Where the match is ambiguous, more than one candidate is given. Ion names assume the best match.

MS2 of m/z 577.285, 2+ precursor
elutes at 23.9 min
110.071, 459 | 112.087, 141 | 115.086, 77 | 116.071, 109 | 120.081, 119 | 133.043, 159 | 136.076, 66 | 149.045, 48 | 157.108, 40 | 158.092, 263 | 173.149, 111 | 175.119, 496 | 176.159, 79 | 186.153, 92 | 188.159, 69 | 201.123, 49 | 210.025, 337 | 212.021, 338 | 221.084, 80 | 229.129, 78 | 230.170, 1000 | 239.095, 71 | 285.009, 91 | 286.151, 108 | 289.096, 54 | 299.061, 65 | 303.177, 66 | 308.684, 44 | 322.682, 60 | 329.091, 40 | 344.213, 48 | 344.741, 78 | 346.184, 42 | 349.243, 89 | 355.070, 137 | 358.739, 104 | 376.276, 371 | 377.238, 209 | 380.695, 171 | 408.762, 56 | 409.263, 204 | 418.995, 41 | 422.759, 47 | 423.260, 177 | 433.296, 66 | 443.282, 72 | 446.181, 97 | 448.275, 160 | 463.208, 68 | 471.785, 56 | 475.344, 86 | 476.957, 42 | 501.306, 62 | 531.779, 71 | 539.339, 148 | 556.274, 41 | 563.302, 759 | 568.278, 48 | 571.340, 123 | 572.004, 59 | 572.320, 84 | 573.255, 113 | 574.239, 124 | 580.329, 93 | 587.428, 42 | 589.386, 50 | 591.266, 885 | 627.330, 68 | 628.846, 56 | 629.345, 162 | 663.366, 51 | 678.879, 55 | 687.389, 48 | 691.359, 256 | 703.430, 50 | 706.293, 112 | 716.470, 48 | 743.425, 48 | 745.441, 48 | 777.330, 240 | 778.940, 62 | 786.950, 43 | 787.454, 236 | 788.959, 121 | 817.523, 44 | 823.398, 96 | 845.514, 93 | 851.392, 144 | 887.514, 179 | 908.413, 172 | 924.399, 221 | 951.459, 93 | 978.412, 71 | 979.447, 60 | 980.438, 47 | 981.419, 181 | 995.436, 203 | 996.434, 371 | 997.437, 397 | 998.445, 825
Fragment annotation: 175.119 [y1 +R], 303.177 [y3 +GA], 463.208 [y4 +C[Carbamidomethyl]], 591.266 [y5 +Q], 706.293 [y6 +D], 777.330 [y7 +A], 377.238 [b1 +[TMT6plex]-F], 448.275 [b2 +A], 563.302 [b3 +D], 691.359 [b4 +Q], 851.392 [b5 +C[Carbamidomethyl]], 908.413 [b6 +G], 979.447 [b7 +A], 157.108 [y1-H2O], 158.092 [y1-NH3], 229.129 [y2-NH3], 286.151 [y3-NH3], 446.181 [y4-NH3], 574.239 [y5-NH3], 349.243 [a1], 663.366 [a4], 823.398 [a5], 951.459 [a7], 568.278 [p-H2O^2], 289.096 [int. C[Carbamidomethyl]GA], 112.087 [imm(R-NH3)], 120.081 [imm(F)], 133.043 [imm(C(cam))], 230.170 [cleaved tag]
Rank 1: [TMT6plex]-FADQC[Carbamidomethyl]GAR [confident, 99%]
Calculated monoisotopic mass: 1152.5549 Da; Bond coverage: 7 of 7; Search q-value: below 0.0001; Order not shown by the fragments: none

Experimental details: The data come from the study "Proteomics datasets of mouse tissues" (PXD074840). The specimen is from Mus musculus. The sample: strain: C57BL/6N; sex: male and female mixed in TMT set. Proteins were digested with trypsin. Fragmentation was carried out by HCD, with Orbitrap Exploris 240 as the instrument.